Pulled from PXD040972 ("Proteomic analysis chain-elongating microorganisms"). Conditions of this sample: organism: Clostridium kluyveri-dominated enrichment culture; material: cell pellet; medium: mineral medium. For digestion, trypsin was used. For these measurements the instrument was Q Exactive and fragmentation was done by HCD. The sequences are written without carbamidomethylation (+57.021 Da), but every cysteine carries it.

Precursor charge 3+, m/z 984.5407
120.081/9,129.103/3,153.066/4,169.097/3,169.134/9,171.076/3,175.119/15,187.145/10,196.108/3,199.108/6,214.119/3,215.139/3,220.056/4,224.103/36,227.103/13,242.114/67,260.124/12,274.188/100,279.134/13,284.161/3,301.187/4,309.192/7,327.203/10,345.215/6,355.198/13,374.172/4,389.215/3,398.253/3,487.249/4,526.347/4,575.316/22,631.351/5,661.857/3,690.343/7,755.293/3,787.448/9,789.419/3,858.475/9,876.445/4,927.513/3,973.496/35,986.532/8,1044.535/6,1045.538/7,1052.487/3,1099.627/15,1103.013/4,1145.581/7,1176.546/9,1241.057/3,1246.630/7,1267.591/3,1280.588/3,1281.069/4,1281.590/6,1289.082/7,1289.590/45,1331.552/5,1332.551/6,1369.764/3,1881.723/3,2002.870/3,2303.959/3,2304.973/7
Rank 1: RAGIKPEQVDEVIFGNVIQAGVGQSLAR (0.90)
Mods: none
Calculated monoisotopic mass: 2950.5989 Da
Explained intensity: 13%
Bonds covered: 10 of 27
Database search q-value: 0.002
Neutral mass: 2950.600 Da
Labelled peaks:
* 120.081 = immonium F
* 175.119 = y1
* 398.253 = b4
* 526.347 = b5
* 631.351 = y6
* 661.857 = b12²⁺
* 787.448 = y8
* 858.475 = y9
* 986.532 = y10
* 1099.627 = y11
* 1369.764 = y14